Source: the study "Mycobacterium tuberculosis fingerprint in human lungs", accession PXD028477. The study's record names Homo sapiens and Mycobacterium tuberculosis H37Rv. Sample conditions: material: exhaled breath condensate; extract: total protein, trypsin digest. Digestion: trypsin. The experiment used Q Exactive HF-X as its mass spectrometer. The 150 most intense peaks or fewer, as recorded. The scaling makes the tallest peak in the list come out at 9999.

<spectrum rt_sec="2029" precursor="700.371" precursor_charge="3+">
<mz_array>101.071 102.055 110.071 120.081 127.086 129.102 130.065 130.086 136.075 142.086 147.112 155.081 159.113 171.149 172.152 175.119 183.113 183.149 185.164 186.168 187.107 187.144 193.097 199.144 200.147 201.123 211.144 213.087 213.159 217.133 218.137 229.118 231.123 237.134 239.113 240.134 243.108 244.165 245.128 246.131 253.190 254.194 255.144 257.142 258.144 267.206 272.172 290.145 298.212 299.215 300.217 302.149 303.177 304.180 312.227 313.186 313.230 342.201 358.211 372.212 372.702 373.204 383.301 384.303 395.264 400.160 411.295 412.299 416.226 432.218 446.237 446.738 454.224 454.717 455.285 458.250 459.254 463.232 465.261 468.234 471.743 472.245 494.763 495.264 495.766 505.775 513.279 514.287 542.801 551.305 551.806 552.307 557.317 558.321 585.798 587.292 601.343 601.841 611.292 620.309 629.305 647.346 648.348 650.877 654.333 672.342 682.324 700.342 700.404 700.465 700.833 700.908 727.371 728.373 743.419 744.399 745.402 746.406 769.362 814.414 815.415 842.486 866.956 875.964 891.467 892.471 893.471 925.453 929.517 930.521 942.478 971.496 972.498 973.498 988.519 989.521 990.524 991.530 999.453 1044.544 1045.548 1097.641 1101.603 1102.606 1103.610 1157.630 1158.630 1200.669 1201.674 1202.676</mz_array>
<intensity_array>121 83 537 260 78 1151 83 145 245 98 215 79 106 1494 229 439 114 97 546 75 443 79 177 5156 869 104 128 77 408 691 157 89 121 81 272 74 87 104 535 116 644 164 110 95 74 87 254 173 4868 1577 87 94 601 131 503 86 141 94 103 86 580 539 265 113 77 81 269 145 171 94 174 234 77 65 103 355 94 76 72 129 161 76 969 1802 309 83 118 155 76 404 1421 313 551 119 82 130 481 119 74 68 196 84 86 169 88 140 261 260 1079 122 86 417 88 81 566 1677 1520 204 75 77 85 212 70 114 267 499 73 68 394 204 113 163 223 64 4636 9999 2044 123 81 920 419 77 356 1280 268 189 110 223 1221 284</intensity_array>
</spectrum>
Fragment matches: imm. Q (101.071), imm. H (110.071), imm. Y (136.075), y1 (175.119), a2 (193.097), y2-NH3 (255.144), y2 (272.172), y5++ (372.212), y3 (458.250), y3 iso1 (459.254), b8-NH3++ (463.232), y7++ (465.261), b4-H2O (468.234), b8++ (471.743), b8++ iso1 (472.245), y4 (557.317), y4 iso1 (558.321), b10++ (585.798), b5 (587.292), b11-H2O++ (620.309), y5 (743.419), b7 (814.414), y6 (842.486), y14-H2O++ (866.956), y14++ (875.964), b8-NH3 (925.453), y7 (929.517), y7 iso1 (930.521), b8 (942.478), y8 (1044.544), y8 iso1 (1045.548), y9 (1157.630), y9 iso1 (1158.630)
Leading candidate: GYKHTLNQIDSVK[+58.0055]VWPR, 0.40; or another sequence or form, 0.60